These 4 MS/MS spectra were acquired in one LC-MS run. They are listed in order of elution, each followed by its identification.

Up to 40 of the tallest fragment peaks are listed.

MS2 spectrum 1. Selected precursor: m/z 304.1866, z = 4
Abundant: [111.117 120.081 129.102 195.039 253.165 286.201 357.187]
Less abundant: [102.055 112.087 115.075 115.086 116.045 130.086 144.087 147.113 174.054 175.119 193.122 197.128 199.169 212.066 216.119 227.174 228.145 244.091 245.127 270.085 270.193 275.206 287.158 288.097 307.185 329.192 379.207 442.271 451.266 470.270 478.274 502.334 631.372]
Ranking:
* LRAEIENIKK - 99%
Modifications: none | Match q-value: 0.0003 | Protein match: Keratin, type II cytoskeletal 4 (KRT4, P19013)
Annotation:
| m/z | ion |
|---|---|
| 129.102 | y1-H2O+ |
| 253.165 | b2-NH3+ |
| 357.187 | RAE internal |
| 147.113 | y1+ |
| 102.055 | immonium E |
| 470.270 | b4+ |
| 270.193 | b2+ |
| 275.206 | y2+ |
| 307.185 | y5-H2O++ |
| 130.086 | y1-NH3+ |
| 631.372 | y5+ |
| 502.334 | y4+ |
| 112.087 | immonium R-NH3 |

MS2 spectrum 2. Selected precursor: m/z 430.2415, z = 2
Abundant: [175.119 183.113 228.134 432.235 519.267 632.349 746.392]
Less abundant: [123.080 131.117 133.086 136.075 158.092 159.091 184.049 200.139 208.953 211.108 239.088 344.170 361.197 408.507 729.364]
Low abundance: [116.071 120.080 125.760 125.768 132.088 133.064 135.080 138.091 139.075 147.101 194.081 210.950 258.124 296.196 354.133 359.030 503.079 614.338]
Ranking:
* LNLSAWR - 99%
Modifications: none | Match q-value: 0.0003 | Protein match: Eosinophil peroxidase (EPX, P11678)
Annotation:
| m/z | ion |
|---|---|
| 519.267 | y4+ |
| 632.349 | y5+ |
| 228.134 | b2+ |
| 175.119 | y1+ |
| 746.392 | y6+ |
| 432.235 | y3+ |
| 729.364 | y6-NH3+ |
| 211.108 | b2-NH3+ |
| 159.091 | immonium W |
| 158.092 | y1-NH3+ |
| 200.139 | a2+ |
| 361.197 | y2+ |
| 344.170 | y2-NH3+ |
| 614.338 | y5-H2O+ |
| 258.124 | AW internal |

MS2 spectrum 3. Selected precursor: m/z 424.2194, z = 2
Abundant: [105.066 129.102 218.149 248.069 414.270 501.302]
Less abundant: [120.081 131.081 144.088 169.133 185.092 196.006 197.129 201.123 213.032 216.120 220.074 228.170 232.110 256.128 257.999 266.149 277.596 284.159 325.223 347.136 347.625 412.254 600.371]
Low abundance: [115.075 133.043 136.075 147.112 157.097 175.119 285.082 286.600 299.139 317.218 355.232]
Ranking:
* SC[Carbamidomethyl]VSPVKA - 99%
Modifications: carbamidomethylation on C2 | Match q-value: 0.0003 | Protein match: Antileukoproteinase (SLPI, P03973)
Annotation:
| m/z | ion |
|---|---|
| 248.069 | b2+ |
| 218.149 | y2+ |
| 414.270 | y4+ |
| 501.302 | y5+ |
| 600.371 | y6+ |
| 284.159 | VSP internal |
| 325.223 | PVK internal |
| 220.074 | a2+ |
| 201.123 | y2-NH3+ |
| 266.149 | VSP-H2O internal |
| 412.254 | SPVK internal |
| 347.136 | b3+ |
| 317.218 | y3+ |
| 133.043 | immonium C(cam) |

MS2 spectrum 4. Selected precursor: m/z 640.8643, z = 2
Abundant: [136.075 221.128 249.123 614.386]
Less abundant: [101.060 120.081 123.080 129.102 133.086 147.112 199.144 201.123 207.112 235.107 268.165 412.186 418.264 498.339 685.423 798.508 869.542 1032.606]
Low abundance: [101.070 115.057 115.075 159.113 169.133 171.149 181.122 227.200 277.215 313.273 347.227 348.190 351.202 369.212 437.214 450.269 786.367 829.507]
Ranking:
* TFYALAPVATVK - 99%
Modifications: none | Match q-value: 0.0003 | Protein match: Gastric triacylglycerol lipase (LIPF, P07098)
Annotation:
| m/z | ion |
|---|---|
| 221.128 | a2+ |
| 249.123 | b2+ |
| 614.386 | y6+ |
| 136.075 | immonium Y |
| 685.423 | y7+ |
| 120.081 | immonium F |
| 201.123 | TV internal |
| 798.508 | y8+ |
| 869.542 | y9+ |
| 1032.606 | y10+ |
| 412.186 | b3+ |
| 268.165 | APV internal |
| 235.107 | YA internal |
| 418.264 | y4+ |
| 207.112 | YA-CO internal |
| 147.112 | y1+ |
| 129.102 | y1-H2O+ |
| 347.227 | y3+ |
| 369.212 | PVAT internal |
| 348.190 | YAL internal |

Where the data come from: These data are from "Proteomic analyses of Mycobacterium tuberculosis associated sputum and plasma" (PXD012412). Species listed for the study: Mycobacterium tuberculosis and Homo sapiens. Conditions of this sample: extract: FASP tryptic digest. The proteins underwent trypsin digestion. The instrument in this experiment was Q Exactive; ions were fragmented by HCD.